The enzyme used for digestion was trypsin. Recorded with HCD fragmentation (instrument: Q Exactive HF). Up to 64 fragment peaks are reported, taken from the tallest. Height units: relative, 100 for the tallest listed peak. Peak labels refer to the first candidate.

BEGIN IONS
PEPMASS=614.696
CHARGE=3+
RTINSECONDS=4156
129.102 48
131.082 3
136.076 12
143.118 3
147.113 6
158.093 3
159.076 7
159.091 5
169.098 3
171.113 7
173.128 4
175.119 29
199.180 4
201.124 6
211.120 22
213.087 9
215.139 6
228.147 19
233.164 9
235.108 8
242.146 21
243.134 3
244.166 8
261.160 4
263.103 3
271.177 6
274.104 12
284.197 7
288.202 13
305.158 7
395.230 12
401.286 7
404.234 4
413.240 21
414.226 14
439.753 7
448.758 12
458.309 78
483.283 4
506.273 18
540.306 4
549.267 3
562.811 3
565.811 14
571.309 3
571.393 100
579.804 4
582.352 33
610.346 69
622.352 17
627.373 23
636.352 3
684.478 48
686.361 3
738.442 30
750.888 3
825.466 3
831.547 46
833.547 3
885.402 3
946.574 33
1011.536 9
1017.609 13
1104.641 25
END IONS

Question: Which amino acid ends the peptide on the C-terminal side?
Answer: R, arginine.

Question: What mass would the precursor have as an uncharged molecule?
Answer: Neutral mass: 1841.066 Da; formula: (m/z − 1.00728) × 3.

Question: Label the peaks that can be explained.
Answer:
- int(SA-CO), 131.082
- int(LG-CO), 143.118
- y1-NH3, 158.093
- int(SA), 159.076
- imm W, 159.091
- int(LG), 171.113
- y1, 175.119
- b2-NH3, 211.120
- b2, 228.147
- int(FL-CO), 233.164
- int(DF-CO), 235.108
- int(FL), 261.160
- int(DF), 263.103
- y2-NH3, 271.177
- int(SAD), 274.104
- int(LLG), 284.197
- y2, 288.202
- y3, 401.286
- b7-H2O++, 404.234
- b7++, 413.240
- b3, 414.226
- b8-H2O++, 439.753
- b8++, 448.758
- y4, 458.309
- b9++, 506.273
- y5, 571.393
- b10++, 579.804
- a5, 582.352
- b5, 610.346
- b11++, 636.352
- y6, 684.478
- b6, 738.442
- b7, 825.466
- y7, 831.547
- y8, 946.574
- b9, 1011.536
- y9, 1017.609
- y10, 1104.641

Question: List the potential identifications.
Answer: ARWPVKSADFLLGLLR - firm

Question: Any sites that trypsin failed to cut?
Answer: 2, located after R2 and K6.

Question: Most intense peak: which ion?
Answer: The ion observed at m/z 571.393 is y5. It represents the last 5 residues (LGLLR), charge 1+.